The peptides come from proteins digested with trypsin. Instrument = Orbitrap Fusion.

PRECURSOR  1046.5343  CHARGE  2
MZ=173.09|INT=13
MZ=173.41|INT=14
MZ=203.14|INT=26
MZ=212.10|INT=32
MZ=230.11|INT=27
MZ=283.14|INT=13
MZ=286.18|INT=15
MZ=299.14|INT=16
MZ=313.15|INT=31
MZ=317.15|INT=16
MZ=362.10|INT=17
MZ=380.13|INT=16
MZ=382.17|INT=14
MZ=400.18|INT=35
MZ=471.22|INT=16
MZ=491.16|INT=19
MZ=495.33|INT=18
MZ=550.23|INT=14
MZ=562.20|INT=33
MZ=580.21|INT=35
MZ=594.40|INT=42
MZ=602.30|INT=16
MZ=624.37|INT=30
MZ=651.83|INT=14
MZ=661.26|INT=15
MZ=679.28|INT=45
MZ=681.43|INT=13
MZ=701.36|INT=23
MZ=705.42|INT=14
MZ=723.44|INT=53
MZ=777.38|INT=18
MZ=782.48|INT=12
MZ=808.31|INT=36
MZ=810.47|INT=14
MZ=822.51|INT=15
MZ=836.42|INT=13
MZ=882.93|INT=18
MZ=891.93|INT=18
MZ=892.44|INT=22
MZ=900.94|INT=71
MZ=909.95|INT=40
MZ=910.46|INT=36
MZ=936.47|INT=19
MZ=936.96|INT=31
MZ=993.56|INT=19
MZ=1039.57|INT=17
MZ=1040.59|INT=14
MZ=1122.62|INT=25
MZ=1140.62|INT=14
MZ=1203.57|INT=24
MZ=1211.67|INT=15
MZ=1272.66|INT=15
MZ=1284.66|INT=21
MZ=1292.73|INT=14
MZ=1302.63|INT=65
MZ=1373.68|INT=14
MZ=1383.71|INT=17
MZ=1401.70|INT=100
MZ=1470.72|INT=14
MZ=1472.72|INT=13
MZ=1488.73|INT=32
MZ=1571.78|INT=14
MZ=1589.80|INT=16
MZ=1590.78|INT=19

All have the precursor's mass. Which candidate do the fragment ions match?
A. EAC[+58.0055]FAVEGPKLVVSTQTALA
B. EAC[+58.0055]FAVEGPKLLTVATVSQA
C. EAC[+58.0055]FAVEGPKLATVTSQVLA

A, sequence EAC[+58.0055]FAVEGPKLVVSTQTALA.

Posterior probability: 99%
Labelled peaks:
1401.70  b13
900.94  b17-H2O++
1302.63  b12
679.28  b6
909.95  b17++
808.31  b7
580.21  b5
562.20  b5-H2O
1488.73  b14
212.10  int TQ-H2O
936.96  b18-NH3++
230.11  int TQ
203.14  y2
1203.57  b11
701.36  b13++
936.47  b18-H2O++
491.16  b4-H2O
362.10  b3
1383.71  b13-H2O
1589.80  b15
299.14  int STQ-H2O
317.15  int STQ
380.13  int AC[+58.0055]F
661.26  b6-H2O
286.18  int VVS
1470.72  b14-H2O
1571.78  b15-H2O
651.83  b12++
173.09  a2